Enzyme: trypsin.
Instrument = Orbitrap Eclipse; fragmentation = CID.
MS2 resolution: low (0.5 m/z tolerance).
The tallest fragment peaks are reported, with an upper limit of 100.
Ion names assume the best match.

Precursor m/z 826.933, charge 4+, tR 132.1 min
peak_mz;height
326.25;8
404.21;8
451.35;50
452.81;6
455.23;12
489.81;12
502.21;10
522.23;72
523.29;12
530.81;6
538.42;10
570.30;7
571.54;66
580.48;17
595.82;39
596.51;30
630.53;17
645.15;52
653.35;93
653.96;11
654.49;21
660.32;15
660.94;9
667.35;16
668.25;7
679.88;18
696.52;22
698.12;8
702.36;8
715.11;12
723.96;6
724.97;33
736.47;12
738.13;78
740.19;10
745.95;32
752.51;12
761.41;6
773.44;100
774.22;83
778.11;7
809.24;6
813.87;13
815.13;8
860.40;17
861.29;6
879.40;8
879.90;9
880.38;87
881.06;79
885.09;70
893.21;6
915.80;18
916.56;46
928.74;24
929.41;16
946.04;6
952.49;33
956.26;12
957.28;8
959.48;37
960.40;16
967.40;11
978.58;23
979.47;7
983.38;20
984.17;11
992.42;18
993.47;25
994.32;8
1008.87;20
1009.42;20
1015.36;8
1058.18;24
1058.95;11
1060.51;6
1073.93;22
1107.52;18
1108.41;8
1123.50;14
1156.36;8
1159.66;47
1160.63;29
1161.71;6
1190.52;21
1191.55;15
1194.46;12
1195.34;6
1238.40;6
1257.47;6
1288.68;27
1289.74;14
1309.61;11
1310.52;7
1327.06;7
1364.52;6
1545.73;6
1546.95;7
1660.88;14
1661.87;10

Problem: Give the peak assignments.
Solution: 451.35 y1 | 522.23 y2 | 653.35 y3 | 752.51 y4 | 978.58 y6 | 489.81 y6^2 | 1190.52 y8 | 595.82 y8^2 | 660.32 y9^2 | 724.97 y10^2 | 880.38 y13^2 | 915.80 y14^2 | 1009.42 y15^2 | 1073.93 y16^2 | 1123.50 y17^2 | 404.21 b1 | 761.41 b4 | 860.40 b5 | 959.48 b6 | 1060.51 b7 | 530.81 b7^2 | 1159.66 b8 | 1288.68 b9 | 1545.73 b11 | 773.44 b11^2 | 1660.88 b12 | 879.40 b13^2 | 929.41 b14^2 | 993.47 b15^2 | 1058.18 b16^2 | 523.29 y2 isotope | 861.29 b5 isotope | 960.40 b6 isotope | 979.47 y6 isotope | 1160.63 b8 isotope | 1191.55 y8 isotope | 1289.74 b9 isotope | 1661.87 b12 isotope

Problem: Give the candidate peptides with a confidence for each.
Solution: (tmtpro)-VWGNVVTVEWADPVEEPDPEVMAK(tmtpro) (99%)

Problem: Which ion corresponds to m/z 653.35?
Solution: m/z 653.35 is y3: the last 3 residues (MAK), charge 1+.

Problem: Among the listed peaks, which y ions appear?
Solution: y1, y2, y3, y4, y6, y8, y9, y10, y13, y14, y15, y16 and y17.